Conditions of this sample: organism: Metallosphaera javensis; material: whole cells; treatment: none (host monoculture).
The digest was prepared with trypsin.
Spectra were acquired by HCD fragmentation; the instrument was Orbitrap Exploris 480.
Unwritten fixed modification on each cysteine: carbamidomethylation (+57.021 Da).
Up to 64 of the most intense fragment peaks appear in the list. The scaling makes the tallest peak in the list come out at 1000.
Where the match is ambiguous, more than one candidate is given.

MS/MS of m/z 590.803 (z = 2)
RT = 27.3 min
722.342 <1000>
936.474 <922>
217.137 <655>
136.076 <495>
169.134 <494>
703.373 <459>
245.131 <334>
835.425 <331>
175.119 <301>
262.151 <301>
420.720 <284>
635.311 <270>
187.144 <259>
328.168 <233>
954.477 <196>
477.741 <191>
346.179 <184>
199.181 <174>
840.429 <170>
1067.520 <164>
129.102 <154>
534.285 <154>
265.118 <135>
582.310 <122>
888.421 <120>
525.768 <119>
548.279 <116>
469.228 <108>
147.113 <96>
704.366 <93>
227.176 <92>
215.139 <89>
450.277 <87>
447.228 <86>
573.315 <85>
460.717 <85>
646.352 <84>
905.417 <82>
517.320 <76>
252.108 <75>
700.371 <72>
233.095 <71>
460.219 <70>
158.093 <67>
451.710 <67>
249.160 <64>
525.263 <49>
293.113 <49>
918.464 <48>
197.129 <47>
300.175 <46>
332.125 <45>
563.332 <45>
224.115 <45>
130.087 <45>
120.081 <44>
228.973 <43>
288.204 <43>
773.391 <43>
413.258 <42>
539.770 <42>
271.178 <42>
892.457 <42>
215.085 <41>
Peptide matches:
1. IMTISSTASNR (99%)
Mods: none
Theoretical neutral mass: 1179.5918 Da
Matched intensity: 49%
Residues whose order the peaks leave open: A8-N10
Assigned peaks:
- 158.093: y1-17
- 175.119: y1
- 187.144: TI-28 internal
- 197.129: TI-18 internal
- 215.085: MT-18 internal
- 215.139: TI internal
- 217.137: a2
- 233.095: MT internal
- 245.131: b2
- 328.168: b3-18
- 346.179: b3
- 447.228: y4
- 548.279: y5
- 635.311: y6
- 722.342: y7
- 835.425: y8
- 918.464: y9-18
- 936.474: y9
- 1067.520: y10